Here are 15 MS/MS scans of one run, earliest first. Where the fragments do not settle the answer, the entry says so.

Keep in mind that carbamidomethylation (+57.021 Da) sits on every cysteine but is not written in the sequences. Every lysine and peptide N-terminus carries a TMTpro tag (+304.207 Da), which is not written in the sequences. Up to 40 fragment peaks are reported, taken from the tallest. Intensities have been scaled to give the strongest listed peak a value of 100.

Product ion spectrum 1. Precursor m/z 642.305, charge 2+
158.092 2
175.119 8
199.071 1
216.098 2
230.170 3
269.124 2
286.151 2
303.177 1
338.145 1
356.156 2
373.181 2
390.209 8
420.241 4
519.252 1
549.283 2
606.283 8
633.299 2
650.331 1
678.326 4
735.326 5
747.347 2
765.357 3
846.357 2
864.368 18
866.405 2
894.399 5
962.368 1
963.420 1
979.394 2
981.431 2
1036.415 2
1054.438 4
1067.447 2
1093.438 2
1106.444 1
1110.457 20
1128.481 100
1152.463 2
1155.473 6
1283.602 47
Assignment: DEESESQR
Est. probability: 99%
Measured neutral mass: 1282.595 Da; Residues the ladder does not order: none
Fragment matches: 158.092 is y1-NH3, 175.119 is y1, 286.151 is y2-NH3, 303.177 is y2, 373.181 is y3-NH3, 390.209 is y3, 420.241 is b1, 519.252 is y4, 549.283 is b2, 606.283 is y5, 633.299 is p-H2O²⁺, 650.331 is a3, 678.326 is b3, 735.326 is y6, 747.347 is b4-H2O, 765.357 is b4, 846.357 is y7-H2O, 864.368 is y7, 866.405 is a5, 894.399 is b5, 963.420 is b6-H2O, 981.431 is b6, 1283.602 is p

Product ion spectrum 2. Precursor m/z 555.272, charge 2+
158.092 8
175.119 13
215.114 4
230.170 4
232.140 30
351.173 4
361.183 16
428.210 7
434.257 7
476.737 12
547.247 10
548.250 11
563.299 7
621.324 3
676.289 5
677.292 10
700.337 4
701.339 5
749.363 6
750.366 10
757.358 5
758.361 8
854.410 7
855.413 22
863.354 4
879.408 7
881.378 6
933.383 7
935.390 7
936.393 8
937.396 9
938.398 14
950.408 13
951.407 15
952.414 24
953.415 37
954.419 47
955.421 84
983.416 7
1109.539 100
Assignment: EEGEEGR
Est. probability: 99%
Protein: BOS complex subunit NOMO1 (Nomo1, Q6GQT9); Measured neutral mass: 1108.529 Da; Residues the ladder does not order: G3-E4
Fragment matches: 158.092 is y1-NH3, 175.119 is y1, 215.114 is y2-NH3, 232.140 is y2, 361.183 is y3, 434.257 is b1, 547.247 is y5, 563.299 is b2, 676.289 is y6, 749.363 is b4, 1109.539 is p

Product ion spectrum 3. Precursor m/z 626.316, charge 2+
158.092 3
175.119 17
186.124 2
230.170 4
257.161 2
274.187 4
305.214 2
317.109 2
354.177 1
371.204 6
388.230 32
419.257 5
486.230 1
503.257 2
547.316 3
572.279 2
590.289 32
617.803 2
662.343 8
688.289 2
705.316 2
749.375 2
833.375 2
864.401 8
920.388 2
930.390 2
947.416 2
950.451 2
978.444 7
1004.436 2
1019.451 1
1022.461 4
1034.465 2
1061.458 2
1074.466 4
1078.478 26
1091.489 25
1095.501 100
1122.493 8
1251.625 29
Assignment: NQDSDNVR
Est. probability: 99%
Measured neutral mass: 1250.617 Da; Residues the ladder does not order: none
Fragment matches: 158.092 is y1-NH3, 175.119 is y1, 257.161 is y2-NH3, 274.187 is y2, 305.214 is cleaved tag, 317.109 is int(SDN), 371.204 is y3-NH3, 388.230 is y3, 419.257 is b1, 486.230 is y4-NH3, 503.257 is y4, 547.316 is b2, 572.279 is y5-H2O, 590.289 is y5, 617.803 is p-NH3²⁺, 662.343 is b3, 688.289 is y6-NH3, 705.316 is y6, 749.375 is b4, 833.375 is y7, 864.401 is b5, 950.451 is a6, 978.444 is b6, 1251.625 is p

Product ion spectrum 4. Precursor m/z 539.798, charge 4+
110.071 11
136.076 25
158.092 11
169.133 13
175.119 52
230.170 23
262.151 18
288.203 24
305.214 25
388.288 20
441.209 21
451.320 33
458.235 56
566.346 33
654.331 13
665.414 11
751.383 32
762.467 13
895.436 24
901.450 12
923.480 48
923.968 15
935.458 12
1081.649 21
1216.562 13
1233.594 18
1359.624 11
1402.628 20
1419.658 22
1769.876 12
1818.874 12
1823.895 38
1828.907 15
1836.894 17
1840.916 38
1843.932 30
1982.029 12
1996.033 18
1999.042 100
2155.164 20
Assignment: KGETGYGSPGRPGER
Est. probability: 90%
Protein: Collagen alpha-1(X) chain (Col10a1, Q05306); Measured neutral mass: 2155.163 Da; Residues the ladder does not order: G2-E3, T4-G5, Y6-R11, P12-E14
Fragment matches: 136.076 is Y immonium, 158.092 is y1-NH3, 175.119 is y1, 305.214 is cleaved tag, 441.209 is y4-NH3, 458.235 is y4, 654.331 is y6-NH3, 751.383 is y7-NH3, 895.436 is y9-NH3, 1081.649 is b5, 1216.562 is y12-NH3, 1233.594 is y12, 1402.628 is y14-NH3, 1419.658 is y14

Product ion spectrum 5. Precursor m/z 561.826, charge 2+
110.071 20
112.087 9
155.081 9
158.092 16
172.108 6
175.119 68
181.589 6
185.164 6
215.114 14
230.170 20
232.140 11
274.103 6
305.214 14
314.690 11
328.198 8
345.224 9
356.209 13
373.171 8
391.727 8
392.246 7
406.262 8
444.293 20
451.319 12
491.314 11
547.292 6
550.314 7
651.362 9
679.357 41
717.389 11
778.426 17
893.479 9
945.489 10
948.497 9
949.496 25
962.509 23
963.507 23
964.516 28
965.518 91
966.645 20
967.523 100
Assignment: TGSEVIGR
Est. probability: 99%
Protein: TRIO and F-actin-binding protein (Triobp, Q99KW3); Measured neutral mass: 1121.637 Da; Residues the ladder does not order: G2-S3
Fragment matches: 112.087 is R-NH3 immonium, 158.092 is y1-NH3, 175.119 is y1, 215.114 is y2-NH3, 232.140 is y2, 274.103 is int(GSE), 305.214 is cleaved tag, 328.198 is y3-NH3, 345.224 is y3, 373.171 is int(GSEV), 406.262 is b1, 444.293 is y4, 550.314 is b3, 651.362 is a4, 679.357 is b4, 717.389 is y7, 778.426 is b5

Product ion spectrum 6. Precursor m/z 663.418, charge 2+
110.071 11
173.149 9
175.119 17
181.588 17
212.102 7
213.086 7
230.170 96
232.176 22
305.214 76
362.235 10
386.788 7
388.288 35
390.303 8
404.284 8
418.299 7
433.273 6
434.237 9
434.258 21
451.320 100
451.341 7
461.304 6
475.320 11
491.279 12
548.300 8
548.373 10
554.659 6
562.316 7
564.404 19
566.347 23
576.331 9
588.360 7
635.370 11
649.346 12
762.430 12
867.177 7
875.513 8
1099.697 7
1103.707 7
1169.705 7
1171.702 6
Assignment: GAESLLK
Est. probability: 98%
Protein: Nesprin-2 (Syne2, Q6ZWQ0); Measured neutral mass: 1324.821 Da; Residues the ladder does not order: none
Fragment matches: 305.214 is cleaved tag, 362.235 is b1, 433.273 is b2, 451.320 is y1, 562.316 is b3, 564.404 is y2, 649.346 is b4, 762.430 is b5, 875.513 is b6

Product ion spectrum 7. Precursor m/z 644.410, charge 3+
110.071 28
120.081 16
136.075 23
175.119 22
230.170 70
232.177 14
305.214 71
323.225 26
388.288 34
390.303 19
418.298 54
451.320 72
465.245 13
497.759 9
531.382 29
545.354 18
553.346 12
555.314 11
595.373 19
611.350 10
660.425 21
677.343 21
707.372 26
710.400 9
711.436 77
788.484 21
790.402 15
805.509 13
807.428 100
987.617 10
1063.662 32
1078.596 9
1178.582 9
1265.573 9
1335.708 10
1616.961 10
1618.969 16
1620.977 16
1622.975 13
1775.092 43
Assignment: LLEQKPYK
Est. probability: 99%
Protein: mRNA-capping enzyme (Rngtt, O55236); Measured neutral mass: 1930.208 Da; Residues the ladder does not order: P6-Y7
Fragment matches: 136.075 is Y immonium, 305.214 is cleaved tag, 390.303 is a1, 418.298 is b1, 451.320 is y1, 531.382 is b2, 660.425 is b3, 711.436 is y3, 788.484 is b4

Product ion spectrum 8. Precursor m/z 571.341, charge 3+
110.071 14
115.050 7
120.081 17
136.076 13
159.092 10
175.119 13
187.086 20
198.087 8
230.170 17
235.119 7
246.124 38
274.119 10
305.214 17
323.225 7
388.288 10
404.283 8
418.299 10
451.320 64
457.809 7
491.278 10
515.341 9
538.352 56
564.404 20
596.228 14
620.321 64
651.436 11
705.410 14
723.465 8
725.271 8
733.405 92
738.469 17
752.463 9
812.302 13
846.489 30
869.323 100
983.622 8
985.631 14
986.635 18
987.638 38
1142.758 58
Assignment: GEELLQSLSK
Est. probability: 99%
Protein: Stalled ribosome sensor GCN1 (Gcn1, E9PVA8); Measured neutral mass: 1711.001 Da; Residues the ladder does not order: G1-E2
Fragment matches: 305.214 is cleaved tag, 451.320 is y1, 491.278 is b2, 538.352 is y2, 620.321 is b3, 651.436 is y3, 705.410 is a4, 733.405 is b4, 738.469 is y4, 846.489 is b5

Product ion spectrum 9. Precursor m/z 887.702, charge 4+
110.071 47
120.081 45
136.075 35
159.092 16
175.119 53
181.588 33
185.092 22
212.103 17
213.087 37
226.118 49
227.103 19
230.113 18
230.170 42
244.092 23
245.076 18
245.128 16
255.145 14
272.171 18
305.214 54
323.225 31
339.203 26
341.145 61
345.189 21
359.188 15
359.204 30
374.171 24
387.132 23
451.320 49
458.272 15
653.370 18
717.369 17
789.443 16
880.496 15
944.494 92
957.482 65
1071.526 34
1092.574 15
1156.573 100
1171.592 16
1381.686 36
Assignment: M[+15.9949]QHLNPDPQLIPDQITTDVNPECLVSPR
Est. probability: 90%
Protein: Fermitin family homolog 2 (Fermt2, Q8CIB5); Measured neutral mass: 3546.779 Da; Residues the ladder does not order: M1-H3, L4-N5, P6-D7, P8-Q9, L10-V19, P21-L24
Fragment matches: 110.071 is H immonium, 175.119 is y1, 185.092 is int(SP), 212.103 is int(NP), 213.087 is int(PD), 226.118 is int(PQ), 227.103 is int(PE), 244.092 is int(DQ), 255.145 is y2-NH3, 272.171 is y2, 305.214 is cleaved tag, 339.203 is int(PQL), 341.145 is int(DPQ), 359.188 is b3²⁺, 359.204 is y3, 387.132 is int(PEC), 458.272 is y4, 653.370 is b3-CH4SO, 717.369 is b3, 880.496 is b5-CH4SO, 944.494 is b5, 957.482 is y8, 1071.526 is y9, 1092.574 is b7-CH4SO, 1156.573 is b7, 1381.686 is b9

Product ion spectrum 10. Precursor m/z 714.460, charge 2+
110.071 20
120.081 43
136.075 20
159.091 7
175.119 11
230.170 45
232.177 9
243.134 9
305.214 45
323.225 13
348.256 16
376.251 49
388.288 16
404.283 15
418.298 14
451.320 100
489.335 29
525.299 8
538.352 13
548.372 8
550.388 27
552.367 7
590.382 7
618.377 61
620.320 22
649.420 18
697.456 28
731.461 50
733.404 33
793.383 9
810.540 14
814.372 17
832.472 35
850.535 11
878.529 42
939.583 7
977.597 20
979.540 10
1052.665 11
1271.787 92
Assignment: ALELFVK
Est. probability: 99%
Protein: Ubiquitin carboxyl-terminal hydrolase 36 (Usp36, B1AQJ2); Measured neutral mass: 1426.905 Da; Residues the ladder does not order: none
Fragment matches: 120.081 is F immonium, 243.134 is int(LE), 305.214 is cleaved tag, 348.256 is a1, 376.251 is b1, 451.320 is y1, 489.335 is b2, 550.388 is y2, 590.382 is a3, 618.377 is b3, 697.456 is y3, 731.461 is b4, 810.540 is y4, 850.535 is a5, 878.529 is b5, 939.583 is y5, 977.597 is b6, 1052.665 is y6

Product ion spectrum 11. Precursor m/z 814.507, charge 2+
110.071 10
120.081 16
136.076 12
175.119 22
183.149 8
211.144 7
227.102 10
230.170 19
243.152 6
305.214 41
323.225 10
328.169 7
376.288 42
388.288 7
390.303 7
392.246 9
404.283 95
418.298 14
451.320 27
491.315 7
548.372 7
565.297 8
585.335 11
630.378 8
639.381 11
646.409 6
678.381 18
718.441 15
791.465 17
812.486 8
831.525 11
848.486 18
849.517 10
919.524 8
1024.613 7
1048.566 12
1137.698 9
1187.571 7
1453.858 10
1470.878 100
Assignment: SVINIIVPLAER
Est. probability: 90%
Protein: Chondroitin sulfate N-acetylgalactosaminyltransferase 2 (Csgalnact2, Q8C1F4); Measured neutral mass: 1626.999 Da; Residues the ladder does not order: I6-V7, P8-E11
Fragment matches: 175.119 is y1, 305.214 is cleaved tag, 392.246 is b1, 491.315 is b2, 585.335 is y5, 718.441 is b4, 831.525 is b5, 1024.613 is y9, 1137.698 is y10

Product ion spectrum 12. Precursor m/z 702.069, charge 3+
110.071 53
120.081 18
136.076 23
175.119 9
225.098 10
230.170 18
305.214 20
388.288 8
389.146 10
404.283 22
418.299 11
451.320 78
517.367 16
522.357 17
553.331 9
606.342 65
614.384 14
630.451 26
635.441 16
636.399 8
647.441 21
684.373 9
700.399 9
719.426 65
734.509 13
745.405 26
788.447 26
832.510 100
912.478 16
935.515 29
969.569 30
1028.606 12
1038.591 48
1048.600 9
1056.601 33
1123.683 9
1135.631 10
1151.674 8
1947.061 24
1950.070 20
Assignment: VSDILHSIFSSYK
Est. probability: 99%
Protein: Importin-5 (Ipo5, Q8BKC5); Measured neutral mass: 2103.185 Da; Residues the ladder does not order: S2-D3
Fragment matches: 110.071 is H immonium, 120.081 is F immonium, 136.076 is Y immonium, 225.098 is int(HS), 305.214 is cleaved tag, 404.283 is b1, 451.320 is y1, 606.342 is b3, 614.384 is y2, 719.426 is b4, 788.447 is y4, 832.510 is b5, 935.515 is y5, 969.569 is b6, 1028.606 is a7, 1038.591 is b7-H2O, 1048.600 is y6, 1056.601 is b7, 1135.631 is y7, 1151.674 is b8-H2O

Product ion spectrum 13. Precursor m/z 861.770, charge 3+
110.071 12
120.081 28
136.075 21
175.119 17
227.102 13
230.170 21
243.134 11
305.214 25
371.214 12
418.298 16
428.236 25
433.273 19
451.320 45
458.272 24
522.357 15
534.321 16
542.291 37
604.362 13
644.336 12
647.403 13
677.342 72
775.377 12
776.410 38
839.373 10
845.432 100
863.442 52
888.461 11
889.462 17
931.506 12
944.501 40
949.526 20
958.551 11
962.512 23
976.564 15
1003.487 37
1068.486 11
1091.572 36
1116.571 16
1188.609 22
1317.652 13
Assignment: QEDVSVQLEALDIM[+15.9949]ADMLSR
Est. probability: 50%
Could also be: QEDVSVQLEALDIMADM[+15.9949]LSR [40%]
Protein: Cullin-associated NEDD8-dissociated protein 1 (Cand1, Q6ZQ38); Measured neutral mass: 2582.288 Da
Fragment matches (top candidate): 175.119 is y1, 243.134 is int(LE), 305.214 is cleaved tag, 433.273 is b1, 534.321 is a2, 677.342 is b3, 775.377 is y7-CH4SO, 776.410 is b4, 839.373 is y7, 845.432 is b5-H2O, 863.442 is b5, 888.461 is y8-CH4SO, 944.501 is b6-H2O, 962.512 is b6, 1003.487 is y9-CH4SO, 1116.571 is y10-CH4SO

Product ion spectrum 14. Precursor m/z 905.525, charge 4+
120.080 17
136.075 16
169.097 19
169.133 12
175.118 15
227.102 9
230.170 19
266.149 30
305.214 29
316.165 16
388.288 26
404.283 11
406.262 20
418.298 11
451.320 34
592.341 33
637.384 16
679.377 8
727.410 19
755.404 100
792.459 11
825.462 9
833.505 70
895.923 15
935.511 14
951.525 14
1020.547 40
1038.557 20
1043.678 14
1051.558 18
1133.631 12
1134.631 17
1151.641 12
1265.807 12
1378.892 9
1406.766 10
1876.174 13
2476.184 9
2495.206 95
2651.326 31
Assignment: TWYPVSIPAFYNPVTSLLKPVGEK
Est. probability: 99%
Protein: MKIAA0187 protein (Bms1, Q6ZQH0); Measured neutral mass: 3618.071 Da; Residues the ladder does not order: P4-V5, P8-N12, P13-L17, P20-V21, G22-E23
Fragment matches: 120.080 is F immonium, 136.075 is Y immonium, 169.097 is int(PA), 305.214 is cleaved tag, 316.165 is int(PAF), 406.262 is b1, 451.320 is y1, 592.341 is b2, 637.384 is y3, 727.410 is a3, 755.404 is b3, 833.505 is y5, 951.525 is b5, 1020.547 is b6-H2O, 1038.557 is b6, 1133.631 is b7-H2O, 1134.631 is b7-H2O 13C, 1151.641 is b7, 1265.807 is y6, 1378.892 is y7, 1876.174 is y12

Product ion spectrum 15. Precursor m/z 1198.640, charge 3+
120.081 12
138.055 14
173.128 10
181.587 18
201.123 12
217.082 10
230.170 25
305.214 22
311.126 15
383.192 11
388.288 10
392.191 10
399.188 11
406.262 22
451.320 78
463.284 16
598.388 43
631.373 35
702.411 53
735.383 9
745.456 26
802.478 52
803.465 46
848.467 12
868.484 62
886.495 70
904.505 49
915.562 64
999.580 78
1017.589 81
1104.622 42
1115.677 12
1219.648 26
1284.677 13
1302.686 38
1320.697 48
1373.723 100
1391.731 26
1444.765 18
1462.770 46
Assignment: TGPAATTLSDTAAAESLVDSSEVTVIGFFK
Est. probability: 99%
Protein: Protein disulfide-isomerase (P4hb, P09103); Measured neutral mass: 3592.898 Da; Residues the ladder does not order: P3-A4, A14-V23, T24-V25
Fragment matches: 120.081 is F immonium, 173.128 is int(LS-CO), 201.123 is int(LS), 217.082 is int(DT), 305.214 is cleaved tag, 406.262 is b1, 451.320 is y1, 463.284 is b2, 598.388 is y2, 631.373 is b4, 702.411 is b5, 745.456 is y3, 802.478 is y4, 803.465 is b6, 886.495 is b7-H2O, 904.505 is b7, 915.562 is y5, 999.580 is b8-H2O, 1017.589 is b8, 1104.622 is b9, 1115.677 is y7, 1219.648 is b10, 1302.686 is b11-H2O, 1320.697 is b11, 1373.723 is b12-H2O, 1391.731 is b12, 1444.765 is b13-H2O, 1462.770 is b13

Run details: organism=Mus musculus. The sample: material: chondrocytes; extract: total protein (unenriched); fraction: 07. Protease used: trypsin. Which instrument? Orbitrap Fusion Lumos.